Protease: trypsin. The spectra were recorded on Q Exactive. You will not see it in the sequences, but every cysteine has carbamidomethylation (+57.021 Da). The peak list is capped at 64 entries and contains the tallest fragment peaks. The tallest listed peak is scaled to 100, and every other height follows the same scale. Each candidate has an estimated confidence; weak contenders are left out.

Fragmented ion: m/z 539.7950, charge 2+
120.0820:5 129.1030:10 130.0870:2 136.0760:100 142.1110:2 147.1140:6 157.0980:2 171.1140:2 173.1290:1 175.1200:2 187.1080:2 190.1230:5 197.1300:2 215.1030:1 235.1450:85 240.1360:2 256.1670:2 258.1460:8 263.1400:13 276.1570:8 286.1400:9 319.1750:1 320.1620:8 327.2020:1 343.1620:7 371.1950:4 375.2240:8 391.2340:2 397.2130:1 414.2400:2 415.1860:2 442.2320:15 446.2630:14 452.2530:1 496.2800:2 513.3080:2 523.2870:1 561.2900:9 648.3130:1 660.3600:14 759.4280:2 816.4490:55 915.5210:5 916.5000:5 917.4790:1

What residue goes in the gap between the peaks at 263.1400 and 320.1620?
The peaks are 57.0220 apart, matching glycine (G) with residue mass 57.0215.

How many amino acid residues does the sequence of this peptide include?
It has 10 residues.

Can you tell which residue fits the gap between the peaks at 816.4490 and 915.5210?
The separation is 99.0720, consistent with valine (V) at residue mass 99.0684.

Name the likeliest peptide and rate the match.
YVGVVDAVEK
Estimated probability: 0.99

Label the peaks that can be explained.
  136.0760 imm Y
  235.1450 a(2)
  816.4490 y(8)
  660.3600 y(6)
  446.2630 y(4)
  263.1400 b(2)
  129.1030 y(1)-H2O
  561.2900 y(5)
  286.1400 VDA internal
  375.2240 y(3)
  320.1620 b(3)
  276.1570 y(2)
  258.1460 y(2)-H2O
  147.1140 y(1)
  915.5210 y(9)
  371.1950 GVVD internal
  157.0980 VG internal
  187.1080 VD-CO internal
  130.0870 y(1)-NH3
  759.4280 y(7)
  415.1860 DAVE internal
  256.1670 VGV internal
  171.1140 AV internal
  215.1030 VD internal